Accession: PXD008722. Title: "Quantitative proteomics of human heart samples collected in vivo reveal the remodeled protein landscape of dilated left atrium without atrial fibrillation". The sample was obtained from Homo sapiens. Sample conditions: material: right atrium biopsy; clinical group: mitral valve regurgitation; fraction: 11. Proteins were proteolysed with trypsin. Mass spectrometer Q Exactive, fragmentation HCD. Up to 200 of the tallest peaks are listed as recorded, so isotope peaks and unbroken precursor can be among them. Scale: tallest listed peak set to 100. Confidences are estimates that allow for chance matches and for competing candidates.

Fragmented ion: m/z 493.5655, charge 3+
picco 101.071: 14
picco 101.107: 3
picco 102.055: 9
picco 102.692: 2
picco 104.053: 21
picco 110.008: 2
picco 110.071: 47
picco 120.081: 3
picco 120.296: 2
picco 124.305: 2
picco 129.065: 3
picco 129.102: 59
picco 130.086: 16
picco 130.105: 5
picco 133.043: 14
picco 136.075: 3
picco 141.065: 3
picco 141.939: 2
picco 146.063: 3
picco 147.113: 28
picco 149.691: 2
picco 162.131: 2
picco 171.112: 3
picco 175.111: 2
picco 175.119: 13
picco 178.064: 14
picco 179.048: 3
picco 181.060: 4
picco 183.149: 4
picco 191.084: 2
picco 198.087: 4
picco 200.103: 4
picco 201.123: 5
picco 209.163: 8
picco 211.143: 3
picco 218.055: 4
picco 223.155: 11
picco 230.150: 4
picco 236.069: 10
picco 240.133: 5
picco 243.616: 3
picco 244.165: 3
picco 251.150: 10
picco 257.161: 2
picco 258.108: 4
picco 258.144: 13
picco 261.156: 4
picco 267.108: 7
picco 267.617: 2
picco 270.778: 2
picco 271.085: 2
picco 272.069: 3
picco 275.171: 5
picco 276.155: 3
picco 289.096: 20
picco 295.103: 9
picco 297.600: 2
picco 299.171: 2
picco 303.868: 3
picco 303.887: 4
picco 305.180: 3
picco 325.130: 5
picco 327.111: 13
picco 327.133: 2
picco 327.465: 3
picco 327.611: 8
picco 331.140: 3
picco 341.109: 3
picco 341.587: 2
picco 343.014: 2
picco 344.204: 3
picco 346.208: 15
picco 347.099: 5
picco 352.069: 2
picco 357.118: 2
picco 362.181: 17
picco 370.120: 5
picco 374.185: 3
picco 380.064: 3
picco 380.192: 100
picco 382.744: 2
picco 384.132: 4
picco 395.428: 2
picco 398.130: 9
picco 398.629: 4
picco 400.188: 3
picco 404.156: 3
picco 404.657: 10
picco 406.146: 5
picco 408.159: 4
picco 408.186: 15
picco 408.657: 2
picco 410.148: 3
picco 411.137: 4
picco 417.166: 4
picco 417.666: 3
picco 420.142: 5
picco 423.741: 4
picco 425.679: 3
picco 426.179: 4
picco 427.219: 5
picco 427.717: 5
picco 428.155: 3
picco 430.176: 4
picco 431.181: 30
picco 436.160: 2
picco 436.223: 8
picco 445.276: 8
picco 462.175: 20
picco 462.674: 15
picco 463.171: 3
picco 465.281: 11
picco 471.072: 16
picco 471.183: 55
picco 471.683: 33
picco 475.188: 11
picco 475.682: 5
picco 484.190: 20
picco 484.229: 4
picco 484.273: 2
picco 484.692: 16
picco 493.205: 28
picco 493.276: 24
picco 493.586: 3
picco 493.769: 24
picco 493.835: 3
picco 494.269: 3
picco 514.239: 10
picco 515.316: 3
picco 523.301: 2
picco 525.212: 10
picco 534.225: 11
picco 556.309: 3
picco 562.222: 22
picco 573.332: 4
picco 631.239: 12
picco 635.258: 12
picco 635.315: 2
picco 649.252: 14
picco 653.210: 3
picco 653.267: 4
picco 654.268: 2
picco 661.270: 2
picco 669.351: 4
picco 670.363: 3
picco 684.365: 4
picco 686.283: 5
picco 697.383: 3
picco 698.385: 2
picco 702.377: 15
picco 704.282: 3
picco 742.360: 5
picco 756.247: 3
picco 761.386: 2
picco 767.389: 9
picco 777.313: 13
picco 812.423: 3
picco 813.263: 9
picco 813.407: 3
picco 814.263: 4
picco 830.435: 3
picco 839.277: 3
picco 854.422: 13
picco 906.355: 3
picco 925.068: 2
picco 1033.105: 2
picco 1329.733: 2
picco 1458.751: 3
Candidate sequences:
1. C[+57.0215]RNMSQEQVAQK: 99%
Elemental formula: C57H99N21O21S2
Bond coverage: 9 of 11
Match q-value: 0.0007
Protein's organism: Homo sapiens
Measured neutral mass: 1477.675 Da
Interpreted peaks: 101.071 [imm(Q)] | 101.107 [imm(K)] | 102.055 [imm(E)] | 104.053 [imm(M)] | 129.102 [y1-H2O] | 130.086 [y1-NH3] | 130.105 [y1-H2O M+1] | 133.043 [a1] | 147.113 [y1] | 257.161 [y2-H2O] | 258.144 [y2-NH3] | 275.171 [y2] | 299.171 [int. QVA] | 325.130 [b5²⁺] | 346.208 [y3] | 431.181 [b3] | 445.276 [y4] | 534.225 [a4] | 556.309 [y5-NH3] | 562.222 [b4] | 573.332 [y5] | 631.239 [b5-H2O] | 649.252 [b5] | 684.365 [y6-H2O] | 702.377 [y6] | 777.313 [b6] | 812.423 [y7-H2O] | 813.407 [y7-NH3] | 830.435 [y7] | 906.355 [b7]